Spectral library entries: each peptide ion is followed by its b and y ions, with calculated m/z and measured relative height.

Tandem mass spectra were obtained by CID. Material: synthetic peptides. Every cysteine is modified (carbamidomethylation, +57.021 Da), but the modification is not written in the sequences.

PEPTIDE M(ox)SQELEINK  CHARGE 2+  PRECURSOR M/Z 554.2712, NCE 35
pic 235.075 intensité 0.25 <b2> / pic 252.145 intensité 0.01 <y4++> / pic 261.156 intensité 0.53 <y2> / pic 363.133 intensité 0.31 <b3> / pic 373.208 intensité 0.01 <y6++>
pic 374.240 intensité 0.74 <y3> / pic 437.237 intensité 0.10 <y7++> / pic 480.753 intensité 0.02 <y8++> / pic 492.176 intensité 0.31 <b4> / pic 503.282 intensité 0.97 <y4>
pic 605.260 intensité 0.31 <b5> / pic 616.366 intensité 0.74 <y5> / pic 734.303 intensité 0.48 <b6> / pic 745.409 intensité 1.00 <y6> / pic 847.387 intensité 0.45 <b7>
pic 873.468 intensité 0.76 <y7> / pic 960.500 intensité 0.23 <y8> / pic 961.430 intensité 0.27 <b8>

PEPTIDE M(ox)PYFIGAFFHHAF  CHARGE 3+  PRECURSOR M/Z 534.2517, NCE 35
pic 166.086 intensité 0.04 <y1> / pic 237.123 intensité 0.06 <y2> / pic 245.095 intensité 0.08 <b2> / pic 374.182 intensité 0.08 <y3> / pic 403.193 intensité 0.42 <y6++>
pic 408.159 intensité 0.07 <b3> / pic 438.711 intensité 0.17 <y7++> / pic 467.222 intensité 0.23 <y8++> / pic 511.241 intensité 0.30 <y4> / pic 523.764 intensité 0.10 <y9++>
pic 597.298 intensité 0.49 <y10++> / pic 614.286 intensité 0.09 <b10++> / pic 658.310 intensité 0.17 <y5> / pic 668.311 intensité 0.01 <b5> / pic 678.830 intensité 0.49 <y11++>
pic 682.816 intensité 0.12 <b11++> / pic 725.333 intensité 0.03 <b6> / pic 727.356 intensité 1.00 <y12++> / pic 796.370 intensité 0.11 <b7> / pic 805.378 intensité 0.17 <y6>
pic 876.415 intensité 0.01 <y7> / pic 933.437 intensité 0.01 <y8> / pic 943.438 intensité 0.07 <b8> / pic 1090.507 intensité 0.01 <b9> / pic 1193.589 intensité 0.01 <y10>
pic 1227.566 intensité 0.02 <b10>

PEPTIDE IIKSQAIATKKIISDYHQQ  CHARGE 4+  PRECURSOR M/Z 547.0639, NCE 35
pic 178.139 intensité 0.01 <b3++> / pic 227.175 intensité 0.12 <b2> / pic 275.135 intensité 0.03 <y2> / pic 288.132 intensité 0.04 <y4++> / pic 321.203 intensité 0.03 <b6++>
pic 352.225 intensité 0.01 <b10+++> / pic 355.270 intensité 0.06 <b3> / pic 377.745 intensité 0.07 <b7++> / pic 377.865 intensité 0.07 <y9+++> / pic 412.194 intensité 0.01 <y3>
pic 413.263 intensité 0.02 <b8++> / pic 432.618 intensité 0.09 <b12+++> / pic 442.302 intensité 0.04 <b4> / pic 454.245 intensité 0.04 <y11+++> / pic 470.313 intensité 0.06 <b13+++>
pic 499.324 intensité 0.15 <b14+++> / pic 502.246 intensité 0.02 <y8++> / pic 515.619 intensité 0.18 <y13+++> / pic 527.835 intensité 0.24 <b10++> / pic 539.298 intensité 0.34 <y14+++>
pic 566.293 intensité 0.07 <y9++> / pic 570.361 intensité 0.03 <b5> / pic 575.257 intensité 0.25 <y4> / pic 581.984 intensité 0.07 <y15+++> / pic 591.882 intensité 0.19 <b11++>
pic 592.021 intensité 0.19 <b16+++> / pic 610.995 intensité 0.44 <y16+++> / pic 637.707 intensité 0.45 <b17+++> / pic 641.398 intensité 0.35 <b6> / pic 648.424 intensité 0.09 <b12++>
pic 680.393 intensité 0.80 <b18+++> / pic 680.865 intensité 1.00 <y11++> / pic 690.284 intensité 0.10 <y5> / pic 691.388 intensité 0.43 <y18+++> / pic 716.383 intensité 0.67 <y12++>
pic 748.482 intensité 0.07 <b14++> / pic 754.482 intensité 0.08 <b7> / pic 772.925 intensité 0.14 <y13++> / pic 777.316 intensité 0.22 <y6> / pic 805.996 intensité 0.05 <b15++>
pic 808.444 intensité 0.08 <y14++> / pic 825.519 intensité 0.02 <b8> / pic 872.473 intensité 0.04 <y15++> / pic 887.527 intensité 0.04 <b16++> / pic 890.400 intensité 0.07 <y7>
pic 915.989 intensité 0.15 <y16++> / pic 926.567 intensité 0.01 <b9> / pic 956.057 intensité 0.02 <b17++> / pic 1003.484 intensité 0.05 <y8> / pic 1036.579 intensité 0.01 <y18++>
pic 1054.662 intensité 0.01 <b10> / pic 1131.579 intensité 0.01 <y9>

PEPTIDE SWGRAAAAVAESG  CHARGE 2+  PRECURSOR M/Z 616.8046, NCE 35
pic 274.119 intensité 0.09 <b2> / pic 292.114 intensité 0.06 <y3> / pic 315.161 intensité 0.01 <b6++> / pic 331.140 intensité 0.01 <b3> / pic 363.151 intensité 0.20 <y4>
pic 386.198 intensité 0.02 <b8++> / pic 435.733 intensité 0.11 <b9++> / pic 462.219 intensité 0.18 <y5> / pic 471.251 intensité 0.19 <b10++> / pic 480.249 intensité 0.01 <y11++>
pic 487.241 intensité 0.04 <b4> / pic 533.257 intensité 0.10 <y6> / pic 535.773 intensité 0.69 <b11++> / pic 558.278 intensité 0.04 <b5> / pic 573.289 intensité 0.04 <y12++>
pic 579.289 intensité 0.84 <b12++> / pic 604.294 intensité 0.05 <y7> / pic 629.315 intensité 0.10 <b6> / pic 675.331 intensité 0.02 <y8> / pic 700.353 intensité 0.15 <b7>
pic 746.368 intensité 0.02 <y9> / pic 771.390 intensité 0.28 <b8> / pic 870.458 intensité 1.00 <b9> / pic 902.469 intensité 0.01 <y10> / pic 941.495 intensité 0.27 <b10>
pic 959.490 intensité 0.07 <y11> / pic 1070.538 intensité 0.13 <b11>

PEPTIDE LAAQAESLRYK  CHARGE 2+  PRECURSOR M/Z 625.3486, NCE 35
pic 185.128 intensité 0.07 <b2> / pic 256.166 intensité 0.07 <b3> / pic 310.176 intensité 0.11 <y2> / pic 333.700 intensité 0.01 <y5++> / pic 384.224 intensité 0.08 <b4>
pic 398.222 intensité 0.01 <y6++> / pic 433.740 intensité 0.04 <y7++> / pic 455.261 intensité 0.05 <b5> / pic 466.277 intensité 0.16 <y3> / pic 470.764 intensité 0.06 <b9++>
pic 497.769 intensité 0.15 <y8++> / pic 533.288 intensité 1.00 <y9++> / pic 552.296 intensité 0.02 <b10++> / pic 568.807 intensité 0.38 <y10++> / pic 579.361 intensité 0.12 <y4>
pic 584.304 intensité 0.05 <b6> / pic 666.393 intensité 0.40 <y5> / pic 671.336 intensité 0.02 <b7> / pic 784.420 intensité 0.01 <b8> / pic 795.436 intensité 0.47 <y6>
pic 866.473 intensité 0.67 <y7> / pic 940.521 intensité 0.19 <b9> / pic 994.532 intensité 0.13 <y8> / pic 1065.569 intensité 0.12 <y9> / pic 1103.584 intensité 0.09 <b10>
pic 1136.606 intensité 0.01 <y10>

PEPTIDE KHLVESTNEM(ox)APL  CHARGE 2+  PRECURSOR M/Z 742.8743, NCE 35
pic 229.155 intensité 0.27 <y2> / pic 266.161 intensité 0.02 <b2> / pic 300.192 intensité 0.07 <y3> / pic 379.245 intensité 0.03 <b3> / pic 398.222 intensité 0.03 <b7++>
pic 447.227 intensité 0.02 <y4> / pic 455.243 intensité 0.01 <b8++> / pic 478.314 intensité 0.11 <b4> / pic 519.764 intensité 0.01 <b9++> / pic 576.270 intensité 0.01 <y5>
pic 593.282 intensité 0.09 <b10++> / pic 607.356 intensité 0.13 <b5> / pic 628.801 intensité 0.57 <b11++> / pic 677.327 intensité 0.22 <b12++> / pic 678.827 intensité 0.02 <y12++>
pic 690.313 intensité 0.03 <y6> / pic 694.388 intensité 0.04 <b6> / pic 791.360 intensité 0.02 <y7> / pic 795.436 intensité 0.04 <b7> / pic 878.392 intensité 0.08 <y8>
pic 909.479 intensité 0.04 <b8> / pic 1007.435 intensité 0.08 <y9> / pic 1038.521 intensité 0.07 <b9> / pic 1106.503 intensité 0.05 <y10> / pic 1185.557 intensité 0.18 <b10>
pic 1219.588 intensité 0.03 <y11> / pic 1256.594 intensité 1.00 <b11> / pic 1356.646 intensité 0.01 <y12>

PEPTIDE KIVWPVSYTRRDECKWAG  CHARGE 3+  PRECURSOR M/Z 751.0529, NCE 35
pic 231.129 intensité 0.01 <y4++> / pic 242.186 intensité 0.01 <b2> / pic 264.171 intensité 0.01 <b4++> / pic 311.144 intensité 0.01 <y5++> / pic 333.156 intensité 0.01 <y3>
pic 341.255 intensité 0.02 <b3> / pic 362.231 intensité 0.01 <b6++> / pic 433.179 intensité 0.01 <y7++> / pic 461.251 intensité 0.01 <y4> / pic 487.279 intensité 0.01 <b8++>
pic 511.230 intensité 0.01 <y8++> / pic 527.334 intensité 0.04 <b4> / pic 589.280 intensité 0.02 <y9++> / pic 621.281 intensité 0.04 <y5> / pic 624.387 intensité 0.02 <b5>
pic 639.804 intensité 0.04 <y10++> / pic 693.904 intensité 0.05 <b11++> / pic 721.336 intensité 0.06 <y11++> / pic 723.455 intensité 0.14 <b6> / pic 764.852 intensité 0.01 <y12++>
pic 810.487 intensité 0.01 <b7> / pic 814.386 intensité 0.02 <y13++> / pic 815.939 intensité 0.02 <b13++> / pic 862.912 intensité 0.44 <y14++> / pic 865.351 intensité 0.03 <y7>
pic 895.954 intensité 0.04 <b14++> / pic 955.952 intensité 0.44 <y15++> / pic 960.001 intensité 0.03 <b15++> / pic 973.551 intensité 0.01 <b8> / pic 1005.486 intensité 1.00 <y16++>
pic 1021.452 intensité 0.02 <y8> / pic 1062.028 intensité 0.62 <y17++> / pic 1074.598 intensité 0.01 <b9> / pic 1088.560 intensité 0.01 <b17++> / pic 1177.553 intensité 0.01 <y9>
pic 1230.699 intensité 0.01 <b10> / pic 1278.601 intensité 0.01 <y10>

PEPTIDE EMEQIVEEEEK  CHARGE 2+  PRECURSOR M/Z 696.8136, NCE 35
pic 261.090 intensité 0.02 <b2> / pic 276.155 intensité 0.06 <y2> / pic 332.145 intensité 0.01 <y5++> / pic 381.679 intensité 0.01 <y6++> / pic 390.133 intensité 0.03 <b3>
pic 405.198 intensité 0.13 <y3> / pic 438.221 intensité 0.02 <y7++> / pic 502.251 intensité 0.05 <y8++> / pic 518.192 intensité 0.04 <b4> / pic 534.241 intensité 0.33 <y4>
pic 566.772 intensité 0.06 <y9++> / pic 631.276 intensité 0.20 <b5> / pic 632.292 intensité 0.12 <y10++> / pic 663.283 intensité 0.98 <y5> / pic 730.344 intensité 0.13 <b6>
pic 762.352 intensité 1.00 <y6> / pic 859.387 intensité 0.07 <b7> / pic 875.436 intensité 0.35 <y7> / pic 988.429 intensité 0.06 <b8> / pic 1003.494 intensité 0.16 <y8>
pic 1117.472 intensité 0.07 <b9> / pic 1132.537 intensité 0.13 <y9> / pic 1246.514 intensité 0.06 <b10> / pic 1263.577 intensité 0.01 <y10>

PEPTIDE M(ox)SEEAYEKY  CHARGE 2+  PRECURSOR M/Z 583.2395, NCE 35
pic 182.081 intensité 0.19 <y1> / pic 235.075 intensité 0.31 <b2> / pic 301.645 intensité 0.01 <y4++> / pic 310.176 intensité 0.70 <y2> / pic 337.163 intensité 0.01 <y5++>
pic 364.117 intensité 0.29 <b3> / pic 439.219 intensité 0.49 <y3> / pic 466.206 intensité 0.01 <y7++> / pic 493.160 intensité 0.53 <b4> / pic 564.197 intensité 0.32 <b5>
pic 602.282 intensité 0.74 <y4> / pic 673.319 intensité 0.64 <y5> / pic 727.260 intensité 0.35 <b6> / pic 802.362 intensité 0.59 <y6> / pic 856.303 intensité 1.00 <b7>
pic 931.404 intensité 0.46 <y7> / pic 984.398 intensité 0.40 <b8> / pic 1018.436 intensité 0.15 <y8>

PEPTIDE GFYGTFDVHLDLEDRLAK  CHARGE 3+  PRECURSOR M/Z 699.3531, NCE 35
pic 205.097 intensité 0.02 <b2> / pic 244.171 intensité 0.01 <y4++> / pic 331.234 intensité 0.01 <y3> / pic 366.206 intensité 0.01 <y6++> / pic 368.160 intensité 0.06 <b3>
pic 422.748 intensité 0.03 <y7++> / pic 425.182 intensité 0.03 <b4> / pic 480.261 intensité 0.01 <y8++> / pic 487.335 intensité 0.02 <y4> / pic 526.230 intensité 0.02 <b5>
pic 536.803 intensité 0.01 <y9++> / pic 569.272 intensité 0.01 <b10++> / pic 602.362 intensité 0.02 <y5> / pic 605.333 intensité 0.01 <y10++> / pic 626.785 intensité 0.02 <b11++>
pic 654.867 intensité 0.07 <y11++> / pic 673.298 intensité 0.03 <b6> / pic 683.327 intensité 0.01 <b12++> / pic 712.381 intensité 0.06 <y12++> / pic 731.405 intensité 0.01 <y6>
pic 785.915 intensité 0.27 <y13++> / pic 788.325 intensité 0.01 <b7> / pic 805.362 intensité 0.01 <b14++> / pic 836.439 intensité 0.24 <y14++> / pic 844.489 intensité 0.01 <y7>
pic 864.949 intensité 1.00 <y15++> / pic 883.413 intensité 0.01 <b15++> / pic 887.393 intensité 0.01 <b8> / pic 959.516 intensité 0.01 <y8> / pic 975.473 intensité 0.01 <b17++>
pic 1020.015 intensité 0.01 <y17++> / pic 1024.452 intensité 0.01 <b9> / pic 1072.600 intensité 0.01 <y9> / pic 1137.536 intensité 0.01 <b10> / pic 1209.659 intensité 0.01 <y10>
pic 1252.563 intensité 0.01 <b11> / pic 1308.727 intensité 0.01 <y11>

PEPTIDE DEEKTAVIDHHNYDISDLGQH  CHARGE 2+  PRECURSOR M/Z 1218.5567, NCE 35
pic 341.157 intensité 0.01 <y3> / pic 374.119 intensité 0.02 <b3> / pic 454.241 intensité 0.29 <y4> / pic 502.214 intensité 0.02 <b4> / pic 569.268 intensité 0.07 <y5>
pic 581.262 intensité 0.01 <y10++> / pic 603.262 intensité 0.04 <b5> / pic 638.302 intensité 0.03 <b11++> / pic 649.792 intensité 0.01 <y11++> / pic 656.300 intensité 0.18 <y6>
pic 674.299 intensité 0.04 <b6> / pic 695.323 intensité 0.01 <b12++> / pic 718.321 intensité 0.01 <y12++> / pic 769.384 intensité 0.35 <y7> / pic 773.368 intensité 0.13 <b7>
pic 776.855 intensité 0.01 <b13++> / pic 832.377 intensité 0.01 <y14++> / pic 834.368 intensité 0.02 <b14++> / pic 881.911 intensité 0.02 <y15++> / pic 884.411 intensité 0.14 <y8>
pic 886.452 intensité 0.15 <b8> / pic 890.910 intensité 0.05 <b15++> / pic 917.429 intensité 0.01 <y16++> / pic 934.427 intensité 0.02 <b16++> / pic 967.953 intensité 0.08 <y17++>
pic 991.940 intensité 0.12 <b17++> / pic 1001.479 intensité 0.56 <b9> / pic 1032.001 intensité 0.16 <y18++> / pic 1047.474 intensité 0.13 <y9> / pic 1048.482 intensité 0.15 <b18++>
pic 1076.993 intensité 0.11 <b19++> / pic 1096.522 intensité 0.27 <y19++> / pic 1138.537 intensité 0.23 <b10> / pic 1141.022 intensité 0.60 <b20++> / pic 1161.043 intensité 0.70 <y20++>
pic 1161.517 intensité 0.70 <y10> / pic 1275.596 intensité 0.17 <b11> / pic 1298.576 intensité 0.31 <y11> / pic 1389.639 intensité 0.10 <b12> / pic 1435.635 intensité 1.00 <y12>
pic 1550.662 intensité 0.28 <y13> / pic 1552.703 intensité 0.16 <b13> / pic 1663.746 intensité 0.23 <y14> / pic 1667.730 intensité 0.33 <b14> / pic 1762.814 intensité 0.14 <y15>
pic 1780.814 intensité 0.20 <b15> / pic 1833.851 intensité 0.06 <y16> / pic 1867.846 intensité 0.05 <b16> / pic 1934.899 intensité 0.05 <y17> / pic 1982.873 intensité 0.33 <b17>